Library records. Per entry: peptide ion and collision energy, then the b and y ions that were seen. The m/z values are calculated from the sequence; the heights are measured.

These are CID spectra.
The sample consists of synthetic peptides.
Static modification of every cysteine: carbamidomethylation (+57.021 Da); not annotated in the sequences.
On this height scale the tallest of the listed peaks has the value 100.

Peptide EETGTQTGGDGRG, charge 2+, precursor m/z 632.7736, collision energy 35
232.14,"2" "y2"
259.09,"6" "b2"
289.16,"22" "y3"
310.14,"1" "y7^2+"
360.14,"4" "b3"
374.17,"2" "y8^2+"
404.19,"17" "y4"
417.16,"2" "b4"
424.70,"3" "y9^2+"
453.21,"7" "y10^2+"
461.21,"24" "y5"
503.73,"81" "y11^2+"
518.21,"88" "b5"
518.23,"88" "y6"
568.25,"100" "y12^2+"
595.26,"16" "b12^2+"
619.28,"92" "y7"
646.27,"12" "b6"
747.32,"49" "b7"
747.34,"49" "y8"
804.34,"4" "b8"
848.39,"20" "y9"
861.36,"3" "b9"
905.41,"25" "y10"
976.39,"8" "b10"
1006.45,"26" "y11"
1033.41,"1" "b11"

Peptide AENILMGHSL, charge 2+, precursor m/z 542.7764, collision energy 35
201.09,"13" "b2"
219.13,"8" "y2"
315.13,"24" "b3"
329.17,"6" "y6^2+"
356.19,"15" "y3"
413.21,"82" "y4"
428.21,"54" "b4"
433.71,"7" "b8^2+"
442.74,"13" "y8^2+"
477.23,"57" "b9^2+"
507.26,"9" "y9^2+"
657.34,"100" "y6"
672.34,"44" "b6"
729.36,"3" "b7"
770.42,"11" "y7"
866.42,"21" "b8"
884.47,"32" "y8"
953.45,"10" "b9"
1013.51,"1" "y9"

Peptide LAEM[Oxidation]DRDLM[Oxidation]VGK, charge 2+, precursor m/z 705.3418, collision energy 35
204.13,"6" "y2"
303.20,"30" "y3"
314.17,"4" "b3"
417.73,"1" "y7^2+"
424.18,"3" "b7^2+"
450.24,"9" "y4"
461.21,"2" "b4"
480.73,"3" "b8^2+"
548.76,"19" "y9^2+"
554.24,"12" "b9^2+"
563.32,"78" "y5"
576.23,"17" "b5"
613.28,"14" "y10^2+"
632.29,"9" "b11^2+"
648.80,"12" "y11^2+"
678.35,"14" "y6"
732.33,"6" "b6"
834.45,"37" "y7"
847.36,"100" "b7"
949.48,"6" "y8"
960.45,"27" "b8"
1096.51,"4" "y9"
1107.48,"43" "b9"
1206.55,"53" "b10"
1225.56,"2" "y10"
1263.57,"34" "b11"

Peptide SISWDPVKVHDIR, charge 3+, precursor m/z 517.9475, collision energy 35
175.12,"1" "y1"
201.12,"6" "b2"
202.12,"1" "y3^2+"
270.65,"1" "y4^2+"
288.16,"15" "b3"
288.20,"15" "y2"
320.18,"1" "y5^2+"
384.23,"1" "y6^2+"
403.23,"1" "y3"
433.76,"1" "y7^2+"
457.24,"1" "b8^2+"
474.23,"1" "b4"
482.29,"7" "y8^2+"
506.78,"3" "b9^2+"
539.80,"7" "y9^2+"
540.29,"7" "y4"
575.31,"1" "b10^2+"
589.26,"2" "b5"
632.82,"19" "b11^2+"
632.84,"19" "y10^2+"
639.36,"1" "y5"
676.36,"100" "y11^2+"
686.31,"1" "b6"
732.90,"1" "y12^2+"
767.45,"1" "y6"
785.38,"1" "b7"
866.52,"1" "y7"
913.48,"1" "b8"
963.57,"1" "y8"
1012.55,"1" "b9"
1078.60,"1" "y9"

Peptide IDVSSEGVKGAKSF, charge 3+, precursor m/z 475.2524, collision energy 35
166.09,"2" "y1"
229.12,"18" "b2"
253.12,"1" "y2"
255.14,"1" "y5^2+"
319.19,"1" "y6^2+"
328.19,"4" "b3"
381.21,"1" "y3"
397.23,"6" "y8^2+"
415.22,"1" "b4"
452.25,"2" "y4"
461.75,"1" "y9^2+"
502.25,"1" "b5"
505.27,"8" "y10^2+"
509.27,"1" "y5"
522.27,"1" "b11^2+"
548.79,"41" "y11^2+"
586.32,"1" "b12^2+"
598.32,"100" "y12^2+"
629.84,"2" "b13^2+"
631.29,"1" "b6"
637.37,"1" "y6"
655.83,"82" "y13^2+"
688.31,"1" "b7"
736.44,"1" "y7"
787.38,"1" "b8"
793.46,"1" "y8"
1009.53,"1" "y10"
1043.54,"1" "b11"
1096.56,"1" "y11"

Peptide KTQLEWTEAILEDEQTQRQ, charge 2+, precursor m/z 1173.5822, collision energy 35
358.21,"1" "b3"
431.24,"3" "y3"
471.29,"3" "b4"
532.28,"9" "y4"
544.27,"1" "b9^2+"
600.34,"11" "b5"
630.31,"1" "y10^2+"
657.36,"1" "b11^2+"
660.34,"16" "y5"
730.35,"2" "y12^2+"
779.39,"1" "b13^2+"
780.88,"1" "y13^2+"
786.41,"12" "b6"
789.38,"66" "y6"
887.46,"14" "b7"
904.41,"46" "y7"
938.44,"1" "y15^2+"
958.47,"1" "b16^2+"
994.98,"1" "y16^2+"
1016.50,"26" "b8"
1022.50,"1" "b17^2+"
1033.45,"52" "y8"
1059.01,"1" "y17^2+"
1087.54,"22" "b9"
1109.53,"14" "y18^2+"
1146.54,"100" "y9"
1200.63,"39" "b10"
1259.62,"46" "y10"
1313.71,"30" "b11"
1330.66,"55" "y11"
1442.75,"22" "b12"
1459.70,"32" "y12"
1557.78,"25" "b13"
1560.75,"46" "y13"
1686.82,"6" "b14"
1746.83,"36" "y14"
1814.88,"5" "b15"
1875.87,"14" "y15"
1915.93,"2" "b16"
1988.96,"6" "y16"

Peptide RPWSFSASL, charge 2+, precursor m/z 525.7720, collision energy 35
219.13,"25" "y2"
254.16,"12" "b2"
264.14,"1" "b4^2+"
290.17,"4" "y3"
377.20,"5" "y4"
381.19,"1" "b6^2+"
416.71,"10" "b7^2+"
440.24,"6" "b3"
460.22,"100" "b8^2+"
611.30,"2" "y6"
674.34,"10" "b5"
761.37,"10" "b6"
797.38,"8" "y7"
832.41,"50" "b7"
894.44,"1" "y8"
919.44,"34" "b8"

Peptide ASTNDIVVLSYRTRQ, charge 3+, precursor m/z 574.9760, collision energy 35
260.12,"1" "b3"
280.67,"1" "y4^2+"
303.18,"1" "y2"
362.20,"7" "y5^2+"
374.17,"1" "b4"
404.23,"1" "y3"
405.71,"9" "y6^2+"
462.26,"9" "y7^2+"
489.19,"5" "b5"
511.79,"16" "y8^2+"
560.33,"1" "y4"
561.32,"58" "y9^2+"
602.28,"2" "b6"
617.87,"29" "y10^2+"
660.35,"1" "b12^2+"
675.38,"35" "y11^2+"
701.35,"1" "b7"
710.88,"1" "b13^2+"
723.39,"1" "y5"
732.40,"51" "y12^2+"
782.93,"100" "y13^2+"
788.93,"6" "b14^2+"
800.41,"1" "b8"
810.42,"1" "y6"
826.44,"11" "y14^2+"
913.50,"1" "b9"
923.51,"1" "y7"
1000.53,"1" "b10"

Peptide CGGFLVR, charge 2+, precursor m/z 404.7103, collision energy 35
175.12,"26" "y1"
218.06,"20" "b2"
267.67,"4" "y4^2+"
274.19,"40" "y2"
275.08,"33" "b3"
296.18,"3" "y5^2+"
387.27,"100" "y3"
422.15,"12" "b4"
534.34,"28" "y4"
535.23,"17" "b5"
591.36,"76" "y5"
634.30,"10" "b6"
648.38,"29" "y6"

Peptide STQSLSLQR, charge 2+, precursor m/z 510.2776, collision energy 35
175.12,"8" "y1"
189.09,"7" "b2"
252.15,"1" "y4^2+"
303.18,"20" "y2"
308.69,"1" "y5^2+"
317.15,"6" "b3"
352.21,"1" "y6^2+"
404.18,"11" "b4"
416.24,"100" "y7^2+"
416.26,"100" "y3"
466.76,"5" "y8^2+"
503.29,"99" "y4"
517.26,"5" "b5"
604.29,"9" "b6"
616.38,"20" "y5"
703.41,"52" "y6"
717.38,"5" "b7"
831.47,"21" "y7"
845.44,"7" "b8"
932.52,"1" "y8"

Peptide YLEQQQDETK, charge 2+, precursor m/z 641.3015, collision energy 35
248.16,"11" "y2"
277.15,"22" "b2"
310.65,"1" "y5^2+"
377.20,"6" "y3"
406.20,"16" "b3"
438.71,"3" "y7^2+"
492.23,"29" "y4"
503.23,"20" "y8^2+"
534.26,"9" "b4"
559.77,"10" "y9^2+"
620.29,"28" "y5"
662.31,"11" "b5"
748.35,"33" "y6"
790.37,"8" "b6"
876.41,"47" "y7"
905.40,"7" "b7"
1005.45,"100" "y8"
1034.44,"12" "b8"
1118.53,"5" "y9"
1135.49,"7" "b9"